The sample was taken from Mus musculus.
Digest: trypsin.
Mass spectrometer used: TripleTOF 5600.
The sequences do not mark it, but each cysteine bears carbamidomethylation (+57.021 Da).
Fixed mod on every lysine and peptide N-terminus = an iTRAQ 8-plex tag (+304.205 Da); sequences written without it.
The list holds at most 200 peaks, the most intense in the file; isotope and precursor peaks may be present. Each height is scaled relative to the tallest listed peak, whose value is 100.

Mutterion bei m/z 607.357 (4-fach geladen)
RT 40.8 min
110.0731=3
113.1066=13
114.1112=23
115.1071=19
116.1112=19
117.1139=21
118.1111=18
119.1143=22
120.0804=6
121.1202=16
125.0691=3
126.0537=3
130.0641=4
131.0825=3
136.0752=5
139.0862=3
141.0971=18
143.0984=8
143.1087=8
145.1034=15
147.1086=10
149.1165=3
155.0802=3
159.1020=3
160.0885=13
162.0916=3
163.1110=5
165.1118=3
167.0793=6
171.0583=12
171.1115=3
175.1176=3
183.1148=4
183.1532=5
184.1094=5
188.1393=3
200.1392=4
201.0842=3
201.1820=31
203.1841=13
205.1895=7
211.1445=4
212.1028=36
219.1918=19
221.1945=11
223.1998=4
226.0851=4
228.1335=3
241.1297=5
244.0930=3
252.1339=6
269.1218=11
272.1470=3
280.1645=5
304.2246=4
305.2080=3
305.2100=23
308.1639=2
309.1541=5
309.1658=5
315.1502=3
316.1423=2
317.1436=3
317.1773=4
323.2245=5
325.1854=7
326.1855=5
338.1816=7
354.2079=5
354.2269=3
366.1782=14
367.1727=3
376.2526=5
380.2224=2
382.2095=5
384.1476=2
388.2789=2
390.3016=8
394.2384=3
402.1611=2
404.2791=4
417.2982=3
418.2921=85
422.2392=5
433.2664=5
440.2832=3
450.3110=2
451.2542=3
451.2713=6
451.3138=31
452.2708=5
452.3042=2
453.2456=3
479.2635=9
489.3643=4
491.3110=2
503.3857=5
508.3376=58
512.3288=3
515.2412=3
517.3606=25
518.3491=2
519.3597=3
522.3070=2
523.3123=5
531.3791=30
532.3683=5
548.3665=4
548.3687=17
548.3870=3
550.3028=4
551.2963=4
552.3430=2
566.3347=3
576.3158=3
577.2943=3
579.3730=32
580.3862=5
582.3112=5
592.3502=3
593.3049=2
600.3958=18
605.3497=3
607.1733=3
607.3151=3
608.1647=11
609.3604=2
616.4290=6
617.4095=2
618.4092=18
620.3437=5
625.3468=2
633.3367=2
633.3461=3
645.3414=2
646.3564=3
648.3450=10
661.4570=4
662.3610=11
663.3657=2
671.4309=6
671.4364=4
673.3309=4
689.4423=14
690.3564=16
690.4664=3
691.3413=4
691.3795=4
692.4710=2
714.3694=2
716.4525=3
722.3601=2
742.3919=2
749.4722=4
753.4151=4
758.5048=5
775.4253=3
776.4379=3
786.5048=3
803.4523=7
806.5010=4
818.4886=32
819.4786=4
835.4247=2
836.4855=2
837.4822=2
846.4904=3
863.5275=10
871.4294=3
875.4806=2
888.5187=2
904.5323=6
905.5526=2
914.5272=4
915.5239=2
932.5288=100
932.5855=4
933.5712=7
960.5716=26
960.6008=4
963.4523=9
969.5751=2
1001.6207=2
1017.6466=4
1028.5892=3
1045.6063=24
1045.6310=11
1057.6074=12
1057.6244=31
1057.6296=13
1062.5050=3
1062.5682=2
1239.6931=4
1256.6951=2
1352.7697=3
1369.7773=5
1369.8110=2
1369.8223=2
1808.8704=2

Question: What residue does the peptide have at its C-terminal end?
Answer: The residue is lysine (K).

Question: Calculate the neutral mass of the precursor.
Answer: Computed: 2425.399 Da. Method: (m/z − 1.00728) × 4.

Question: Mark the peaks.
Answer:
451.31: y1
508.34: y2
579.37: y3
749.47: y5
806.50: y6
863.53: y7
960.57: y8
1057.63: y9
418.29: b1
531.38: b2
618.41: b3
689.44: b4
818.49: b5
932.53: b6
1045.63: b7
1256.70: b9
1369.78: b10
491.31: y2-NH3
846.49: y7-NH3
600.40: b3-H2O
671.44: b4-H2O
914.53: b6-H2O
1028.59: b7-NH3
1239.69: b9-NH3
1352.77: b10-NH3
390.30: a1
503.39: a2
904.53: a6
155.08: PG internal
171.11: GL internal
200.14: NI-CO internal
201.08: AE internal
211.14: IP internal
212.10: PN internal
228.13: NI internal
244.09: EN internal
252.13: PPG internal
269.12: PGGG internal
309.15: PPGG internal
325.19: NIP internal
402.16: SAEN internal
422.24: PNLP internal
453.25: PGGGLA internal
305.21: cleaved tag
113.11: reporter
114.11: reporter
115.11: reporter
116.11: reporter
117.11: reporter
118.11: reporter
119.11: reporter
121.12: reporter
915.52: b6-H2O M+1

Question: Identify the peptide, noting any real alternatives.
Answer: ILSAENIPNLPPGGGLAGK
Conf.: secure, 99%

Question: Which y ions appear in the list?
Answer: y1, y2, y3, y5, y6, y7, y8 and y9.